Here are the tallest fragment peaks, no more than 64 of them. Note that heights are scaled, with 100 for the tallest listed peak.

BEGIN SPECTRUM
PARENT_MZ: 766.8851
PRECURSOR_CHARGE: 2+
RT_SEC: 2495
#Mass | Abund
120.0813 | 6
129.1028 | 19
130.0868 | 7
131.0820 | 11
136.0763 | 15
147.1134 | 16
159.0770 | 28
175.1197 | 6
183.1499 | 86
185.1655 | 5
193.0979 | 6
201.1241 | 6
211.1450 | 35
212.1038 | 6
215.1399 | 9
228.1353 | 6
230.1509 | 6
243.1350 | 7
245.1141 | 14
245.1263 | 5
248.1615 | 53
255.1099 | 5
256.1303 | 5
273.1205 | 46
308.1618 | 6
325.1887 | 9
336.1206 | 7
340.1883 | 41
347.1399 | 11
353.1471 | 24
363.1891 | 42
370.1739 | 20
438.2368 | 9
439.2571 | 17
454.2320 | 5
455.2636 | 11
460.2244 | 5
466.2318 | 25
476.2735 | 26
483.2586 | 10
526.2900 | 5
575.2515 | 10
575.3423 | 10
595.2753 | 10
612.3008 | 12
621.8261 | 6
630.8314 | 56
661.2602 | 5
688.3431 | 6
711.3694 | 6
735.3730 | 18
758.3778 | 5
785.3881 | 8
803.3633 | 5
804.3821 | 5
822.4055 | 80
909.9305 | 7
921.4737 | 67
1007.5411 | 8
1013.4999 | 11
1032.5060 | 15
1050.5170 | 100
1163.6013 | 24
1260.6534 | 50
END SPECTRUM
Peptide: TGNPIEVSC(cam)VIDTK
Match confidence: high, 99%
PTMs: carbamidomethylation on C9 | Molecular formula: C64H109N17O24S | Backbone bonds with an ion: 12 of 13 | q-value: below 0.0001 | Observed mass: 1531.756 Da
Labelled peaks: {"129.10": "y1-H2O", "130.09": "y1-NH3", "131.08": "a2", "147.11": "y1", "159.08": "b2", "183.15": "PI-CO internal", "211.15": "PI internal", "212.10": "NP internal", "215.14": "IE-CO internal", "230.15": "y2-H2O", "243.14": "IE internal", "245.13": "a3", "248.16": "y2", "255.11": "b3-H2O", "273.12": "b3", "325.19": "NPI internal", "340.19": "PIE internal", "347.14": "VSC(cam) internal", "353.15": "b4-NH3", "363.19": "y3", "370.17": "b4", "439.26": "PIEV internal", "454.23": "NPIE internal", "455.26": "a5", "460.22": "SC(cam)VI internal", "466.23": "b5-NH3", "476.27": "y4", "483.26": "b5", "526.29": "PIEVS internal", "575.34": "y5", "595.28": "b6-NH3", "612.30": "b6", "621.83": "y11-H2O++", "630.83": "y11++", "711.37": "b7", "735.37": "y6", "758.38": "precursor-NH3++", "822.41": "y7", "921.47": "y8", "1032.51": "y9-H2O", "1050.52": "y9", "1163.60": "y10", "1260.65": "y11"}

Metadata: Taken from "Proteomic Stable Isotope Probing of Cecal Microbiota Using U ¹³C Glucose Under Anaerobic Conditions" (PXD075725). The sample: organism: mouse cecal microbiota; treatment: 100% U-13C glucose labelling; medium: deoxygenated M9 medium with 0.3 g/L sodium thioglycolate; setting: anaerobic incubation. The digestion used trypsin. For these measurements the instrument was Orbitrap Fusion Lumos and fragmentation was done by HCD.